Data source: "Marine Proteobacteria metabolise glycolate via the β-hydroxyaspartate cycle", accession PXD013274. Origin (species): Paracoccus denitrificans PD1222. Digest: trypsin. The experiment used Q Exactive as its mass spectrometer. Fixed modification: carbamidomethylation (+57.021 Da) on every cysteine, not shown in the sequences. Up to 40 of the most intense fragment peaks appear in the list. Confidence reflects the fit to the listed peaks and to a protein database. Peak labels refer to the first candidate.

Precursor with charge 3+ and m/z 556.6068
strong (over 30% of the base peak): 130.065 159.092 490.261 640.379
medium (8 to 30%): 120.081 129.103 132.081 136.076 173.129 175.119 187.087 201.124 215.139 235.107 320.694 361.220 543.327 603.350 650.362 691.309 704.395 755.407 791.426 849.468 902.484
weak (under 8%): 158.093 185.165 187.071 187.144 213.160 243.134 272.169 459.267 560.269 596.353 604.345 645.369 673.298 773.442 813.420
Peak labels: 175.119 y1 +R; 361.220 y3 +SV; 490.261 y4 +E; 603.350 y5 +L; 704.395 y6 +T; 791.426 y7 +S; 560.269 b6; 691.309 b7 +M; 158.093 y1-NH3; 673.298 b7-H2O; 187.071 internal GE; 187.144 internal TL-CO; 215.139 internal TL; 243.134 internal LE; 159.092 imm(W)
Possible peptides:
1. KGEGTSMWSTLESVR [0.99]
Theoretical neutral mass: 1666.7985 Da | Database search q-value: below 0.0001 | Taxon: Paracoccus denitrificans